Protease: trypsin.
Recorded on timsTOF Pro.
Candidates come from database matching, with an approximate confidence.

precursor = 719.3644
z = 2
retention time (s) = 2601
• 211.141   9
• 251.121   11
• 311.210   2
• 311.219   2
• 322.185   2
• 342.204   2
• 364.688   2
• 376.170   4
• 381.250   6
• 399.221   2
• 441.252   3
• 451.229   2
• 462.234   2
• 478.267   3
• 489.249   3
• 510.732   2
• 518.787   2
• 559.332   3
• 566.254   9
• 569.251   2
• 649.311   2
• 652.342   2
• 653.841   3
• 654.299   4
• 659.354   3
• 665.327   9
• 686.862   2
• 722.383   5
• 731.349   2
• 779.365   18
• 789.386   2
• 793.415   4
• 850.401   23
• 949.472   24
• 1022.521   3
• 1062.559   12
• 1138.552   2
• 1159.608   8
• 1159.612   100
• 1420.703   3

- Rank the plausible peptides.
  MFPLVANVDEFR
Est. probability: 99%
Alternative assignments: none

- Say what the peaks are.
  1159.61 y10 | 949.47 y8 | 850.40 y7 | 779.37 y6 | 1062.56 y9 | 251.12 a2 | 566.25 y4 | 665.33 y5 | 381.25 internal PLVA | 376.17 b3 | 659.35 b6 | 489.25 b4 | 653.84 y11++ | 451.23 y3 | 322.19 y2

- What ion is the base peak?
  The annotation at m/z 1159.612 is y10, which stands for the last 10 residues (PLVANVDEFR), charge 1+.

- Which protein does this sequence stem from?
  phosphoenolpyruvate--protein phosphotransferase (ptsP, A0A0H3C823), residues 568 to 579.

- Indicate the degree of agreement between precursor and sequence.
  Theoretical m/z 719.3634; mass error +1.4 ppm.